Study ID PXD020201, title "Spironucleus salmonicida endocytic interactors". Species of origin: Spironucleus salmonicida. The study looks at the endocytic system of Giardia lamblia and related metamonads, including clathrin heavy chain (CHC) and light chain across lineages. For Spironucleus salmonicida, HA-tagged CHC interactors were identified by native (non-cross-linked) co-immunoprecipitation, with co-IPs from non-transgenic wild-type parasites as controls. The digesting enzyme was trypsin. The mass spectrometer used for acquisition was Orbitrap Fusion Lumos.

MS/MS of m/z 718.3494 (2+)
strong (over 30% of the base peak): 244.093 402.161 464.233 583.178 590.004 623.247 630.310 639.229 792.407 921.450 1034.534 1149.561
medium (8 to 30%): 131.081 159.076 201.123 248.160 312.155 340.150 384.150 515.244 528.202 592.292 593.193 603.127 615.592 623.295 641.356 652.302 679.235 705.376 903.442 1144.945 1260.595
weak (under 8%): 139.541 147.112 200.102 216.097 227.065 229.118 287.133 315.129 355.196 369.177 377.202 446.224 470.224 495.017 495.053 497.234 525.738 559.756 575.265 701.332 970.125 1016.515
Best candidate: SAQDLESLQSETK
Confidence in the match: near certain, 99%
Calculated mass: 1434.6838 Da
Share of listed intensity explained: 64%
Bonds covered: 11 of 12
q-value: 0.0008
Organism: Spironucleus salmonicida
Observed mass: 1434.684 Da
Stretches of unproven order: S1-A2
Marked peaks: {"147.112": "y_1", "248.160": "y_2", "377.202": "y_3", "464.233": "y_4", "592.292": "y_5", "705.376": "y_6", "792.407": "y_7", "921.450": "y_8", "1034.534": "y_9", "1149.561": "y_10", "159.076": "b_2", "287.133": "b_3", "402.161": "b_4", "515.244": "b_5", "446.224": "y_4-18", "575.265": "y_5-17", "903.442": "y_8-18", "1016.515": "y_9-18", "1260.595": "y_11-17", "630.310": "y_11-18^2", "384.150": "b_4-18", "497.234": "b_5-18", "131.081": "a_2", "200.102": "int AQ", "201.123": "int SL", "216.097": "int QS", "229.118": "int DL", "244.093": "int QD", "315.129": "int AQD"}